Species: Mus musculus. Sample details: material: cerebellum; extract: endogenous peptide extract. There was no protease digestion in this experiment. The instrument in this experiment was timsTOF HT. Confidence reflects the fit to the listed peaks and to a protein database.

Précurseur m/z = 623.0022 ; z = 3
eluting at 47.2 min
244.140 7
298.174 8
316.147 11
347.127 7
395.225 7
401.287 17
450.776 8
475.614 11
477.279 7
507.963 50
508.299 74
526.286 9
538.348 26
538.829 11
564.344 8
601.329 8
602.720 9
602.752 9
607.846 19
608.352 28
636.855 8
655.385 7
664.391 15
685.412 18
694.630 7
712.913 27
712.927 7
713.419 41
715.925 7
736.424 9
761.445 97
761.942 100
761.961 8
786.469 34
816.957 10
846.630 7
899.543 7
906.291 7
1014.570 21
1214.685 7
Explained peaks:
- 401.287: y(3)
- 538.348: y(4)
- 685.412: y(5)
- 786.469: y(6)
- 899.543: y(7)
- 1014.570: y(8)
- 1214.685: y(10)
- 607.846: y(10)++
- 664.391: y(11)++
- 712.913: y(12)++
- 761.445: y(13)++
- 507.963: y(13)+++
- 655.385: y(11)-H2O++
- 816.957: y(14)-H2O++
- 298.174: PIS internal
- 316.147: SLD internal
- 395.225: PPIS internal
- 526.286: PISLD internal
- 508.299: y(13)+++ 13C
- 713.419: y(12)++ 13C
- 761.942: y(13)++ 13C
Sequence: SEEPPISLDLTFHLLR
Match confidence: almost certain, 99%
Modifications: none; Calculated mass: 1865.9887 Da; Mass error: -2.1 ppm; Share of listed intensity explained: 78%; Bond coverage: 10 of 15; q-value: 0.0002; Organism: Mus musculus